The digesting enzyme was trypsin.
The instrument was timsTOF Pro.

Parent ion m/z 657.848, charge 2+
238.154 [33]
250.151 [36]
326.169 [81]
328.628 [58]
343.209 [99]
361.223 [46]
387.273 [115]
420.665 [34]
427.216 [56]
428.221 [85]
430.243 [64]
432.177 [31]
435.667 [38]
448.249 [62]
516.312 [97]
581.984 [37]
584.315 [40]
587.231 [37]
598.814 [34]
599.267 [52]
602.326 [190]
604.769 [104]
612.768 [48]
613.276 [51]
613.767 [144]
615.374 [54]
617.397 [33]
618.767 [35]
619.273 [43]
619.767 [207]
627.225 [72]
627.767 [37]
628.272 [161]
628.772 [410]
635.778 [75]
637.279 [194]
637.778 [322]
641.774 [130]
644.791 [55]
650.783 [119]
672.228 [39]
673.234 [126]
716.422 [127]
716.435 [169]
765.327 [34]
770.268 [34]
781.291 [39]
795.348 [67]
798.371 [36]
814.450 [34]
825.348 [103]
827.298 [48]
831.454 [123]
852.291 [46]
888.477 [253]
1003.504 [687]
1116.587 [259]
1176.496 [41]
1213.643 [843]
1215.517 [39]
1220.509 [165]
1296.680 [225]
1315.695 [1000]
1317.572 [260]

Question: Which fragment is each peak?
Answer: 387.273 is y3 +VLR, 516.312 is y4 +E, 615.374 is y5 +V, 716.435 is y6 +T, 831.454 is y7 +D, 888.477 is y8 +G, 1003.504 is y9 +D, 1116.587 is y10 +I, 1213.643 is y11 +P, 427.216 is b4, 599.267 is b6 +GD, 598.814 is y11-NH3(2+), 326.169 is int. PID

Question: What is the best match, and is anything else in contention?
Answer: TPIDGDTVEVLR (high)